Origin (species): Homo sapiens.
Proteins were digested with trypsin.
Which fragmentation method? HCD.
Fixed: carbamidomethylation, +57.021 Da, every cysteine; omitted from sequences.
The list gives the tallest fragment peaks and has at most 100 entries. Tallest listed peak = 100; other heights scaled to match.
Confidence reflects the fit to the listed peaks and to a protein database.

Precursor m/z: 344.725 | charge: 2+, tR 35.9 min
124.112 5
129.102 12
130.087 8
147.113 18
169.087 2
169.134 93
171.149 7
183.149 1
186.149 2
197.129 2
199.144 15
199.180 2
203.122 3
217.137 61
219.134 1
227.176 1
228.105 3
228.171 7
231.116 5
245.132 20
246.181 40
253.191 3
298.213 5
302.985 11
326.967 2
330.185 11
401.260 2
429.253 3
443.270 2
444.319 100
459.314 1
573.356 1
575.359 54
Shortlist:
1) LMVVVK: high, 90%
Modifications: none
Backbone bonds with an ion: 4 of 5
Protein match: Rho-related BTB domain-containing protein 2 (RHOBTB2, Q9BYZ6)
Location: 411-416
Protein's organism: Homo sapiens
Order not shown by the fragments: none
What each peak is:
147.113  y1
246.181  y2
444.319  y4
575.359  y5
245.132  b2
443.270  b4
129.102  y1-H2O
130.087  y1-NH3
228.171  y2-H2O
217.137  a2
171.149  internal-VV-CO
199.144  internal-VV
203.122  internal-MV-CO
231.116  internal-MV
298.213  internal-VVV
330.185  internal-MVV
429.253  internal-MVVV